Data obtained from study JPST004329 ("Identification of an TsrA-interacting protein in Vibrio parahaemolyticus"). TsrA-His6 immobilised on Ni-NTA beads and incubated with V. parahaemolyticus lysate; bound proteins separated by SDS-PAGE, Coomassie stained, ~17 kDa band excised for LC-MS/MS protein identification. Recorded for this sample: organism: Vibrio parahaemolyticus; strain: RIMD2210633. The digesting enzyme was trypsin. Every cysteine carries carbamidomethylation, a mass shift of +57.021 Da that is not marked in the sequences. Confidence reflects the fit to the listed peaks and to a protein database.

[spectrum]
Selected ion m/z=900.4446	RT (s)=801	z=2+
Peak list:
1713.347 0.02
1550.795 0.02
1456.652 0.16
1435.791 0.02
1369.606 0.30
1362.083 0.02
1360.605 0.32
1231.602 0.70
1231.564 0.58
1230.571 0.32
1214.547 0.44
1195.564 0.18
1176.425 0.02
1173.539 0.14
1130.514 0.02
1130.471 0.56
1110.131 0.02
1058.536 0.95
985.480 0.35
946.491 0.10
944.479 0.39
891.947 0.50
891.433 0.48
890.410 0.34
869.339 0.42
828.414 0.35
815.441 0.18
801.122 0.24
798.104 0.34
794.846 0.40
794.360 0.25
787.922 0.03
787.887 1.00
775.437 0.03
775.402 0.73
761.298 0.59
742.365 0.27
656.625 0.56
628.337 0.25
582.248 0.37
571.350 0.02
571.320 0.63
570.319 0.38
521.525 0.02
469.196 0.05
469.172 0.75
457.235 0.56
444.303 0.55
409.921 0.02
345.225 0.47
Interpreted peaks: {"y_9": 1058.54, "p-H2O^2": 891.43, "y_3": 345.23, "y_8": 944.48, "b_5": 570.32, "y_11": 1230.57, "b_7": 742.37, "y_14^2": 794.36, "y_7": 815.44, "y_10": 1173.54}
Likeliest peptide: IVDLEGDNEEQNVGIR [0.90]
PTMs: none; Elemental formula: C74H122N22O30; Precursor neutral mass: 1798.875 Da; Residues the ladder does not order: I1-V2, D3-E5, E10-V13, G14-R16